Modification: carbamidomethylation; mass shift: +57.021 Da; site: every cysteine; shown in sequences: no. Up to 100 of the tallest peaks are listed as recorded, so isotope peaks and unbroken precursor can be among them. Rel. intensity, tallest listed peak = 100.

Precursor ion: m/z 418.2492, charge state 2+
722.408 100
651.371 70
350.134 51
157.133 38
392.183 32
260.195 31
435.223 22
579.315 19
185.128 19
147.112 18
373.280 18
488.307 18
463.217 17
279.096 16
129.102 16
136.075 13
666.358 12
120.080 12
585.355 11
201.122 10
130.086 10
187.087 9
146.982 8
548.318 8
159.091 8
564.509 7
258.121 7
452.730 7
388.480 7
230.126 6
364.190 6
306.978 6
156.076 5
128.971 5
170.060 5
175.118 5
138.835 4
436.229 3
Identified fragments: 147.112 = y1, 260.195 = y2, 373.280 = y3, 488.307 = y4, 651.371 = y5, 722.408 = y6, 185.128 = b2, 463.217 = b4, 129.102 = y1-H2O, 130.086 = y1-NH3, 157.133 = a2, 435.223 = a4, 279.096 = int YD, 350.134 = int AYD, 392.183 = int YDI, 136.075 = Imm-Y, 436.229 = a4 isotope
Assignment: LAYDILK (very strong)
Chemical formula: C40H66N8O11
Theoretical neutral mass: 834.4851 Da
Error: -1.5 ppm
Explained intensity: 74%
Bond coverage: 6 of 6
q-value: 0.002
Species: Schaalia odontolytica
Observed mass: 834.484 Da
Order not fixed by the main ion series: none

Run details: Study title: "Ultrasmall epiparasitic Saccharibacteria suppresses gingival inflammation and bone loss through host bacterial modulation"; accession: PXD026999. organism=Schaalia odontolytica. Cells grown 24 h in BHI; SDS boiling, freeze-thaw and washes to purify cell walls; mutanolysin release of cell wall proteins; FASP trypsin digestion; C18 cleanup; nanoLC-MS/MS on Orbitrap Fusion. Sample conditions: material: cell wall; medium: brain heart infusion (BHI) broth; time: 24 h growth; extract: mutanolysin-released cell wall proteins. The peptides come from proteins digested with trypsin. Acquired on Orbitrap Fusion.